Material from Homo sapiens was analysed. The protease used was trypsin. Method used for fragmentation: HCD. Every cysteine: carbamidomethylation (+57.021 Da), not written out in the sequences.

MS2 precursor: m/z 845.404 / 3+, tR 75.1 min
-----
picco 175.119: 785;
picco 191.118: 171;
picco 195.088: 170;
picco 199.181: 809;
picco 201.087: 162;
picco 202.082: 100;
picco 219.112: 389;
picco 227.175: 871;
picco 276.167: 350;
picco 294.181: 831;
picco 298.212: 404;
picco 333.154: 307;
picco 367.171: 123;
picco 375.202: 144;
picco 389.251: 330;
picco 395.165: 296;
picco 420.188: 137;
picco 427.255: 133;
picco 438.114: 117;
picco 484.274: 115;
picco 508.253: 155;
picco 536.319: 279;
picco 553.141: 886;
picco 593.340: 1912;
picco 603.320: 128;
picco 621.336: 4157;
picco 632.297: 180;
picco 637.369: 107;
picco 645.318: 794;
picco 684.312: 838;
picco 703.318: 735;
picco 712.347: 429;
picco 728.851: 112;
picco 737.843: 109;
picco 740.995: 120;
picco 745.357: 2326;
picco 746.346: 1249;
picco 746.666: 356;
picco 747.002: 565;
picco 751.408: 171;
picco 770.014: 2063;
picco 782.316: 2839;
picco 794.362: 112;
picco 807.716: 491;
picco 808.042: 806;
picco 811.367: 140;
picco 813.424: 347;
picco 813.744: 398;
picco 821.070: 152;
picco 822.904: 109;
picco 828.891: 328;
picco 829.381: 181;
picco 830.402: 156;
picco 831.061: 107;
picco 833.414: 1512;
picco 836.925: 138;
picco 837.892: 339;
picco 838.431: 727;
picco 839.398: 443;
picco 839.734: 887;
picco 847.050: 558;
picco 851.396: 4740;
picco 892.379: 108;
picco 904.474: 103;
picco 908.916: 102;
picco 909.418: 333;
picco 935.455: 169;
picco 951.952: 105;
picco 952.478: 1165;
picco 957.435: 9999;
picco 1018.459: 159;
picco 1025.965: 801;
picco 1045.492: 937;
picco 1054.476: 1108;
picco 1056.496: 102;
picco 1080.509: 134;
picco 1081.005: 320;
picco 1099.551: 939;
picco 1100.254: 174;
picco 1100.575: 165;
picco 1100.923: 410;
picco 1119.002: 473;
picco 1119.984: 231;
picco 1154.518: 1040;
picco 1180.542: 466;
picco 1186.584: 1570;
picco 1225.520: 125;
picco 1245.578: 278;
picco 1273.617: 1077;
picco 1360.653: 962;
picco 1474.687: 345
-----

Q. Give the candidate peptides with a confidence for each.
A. LLAEGHPDPDAELQRMEQEAER
Posterior probability: 0.99

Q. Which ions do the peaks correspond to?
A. y1 175.119, int GH 195.088, a2 199.181, int AE 201.087, b2 227.175, b3 298.212, y3 375.202, int AEGH 395.165, b4 427.255, b5 484.274, a6 593.340, b6-H2O 603.320, b6 621.336, y5 632.297, y10^2 645.318, y12^2 745.357, y20^3 770.014, y13-NH3^2 794.362, b8 833.414, precursor-H2O^3 839.398, precursor-NH3^3 839.734, y14^2 851.396, y7 892.379, y15^2 908.916, b17^2 951.952, y16^2 957.435, y17^2 1025.965, b10 1045.492, y18^2 1054.476, b19^2 1080.509, b19^2+i 1081.005, y19^2 1119.002, y20^2 1154.518, b21^2 1180.542, b12 1245.578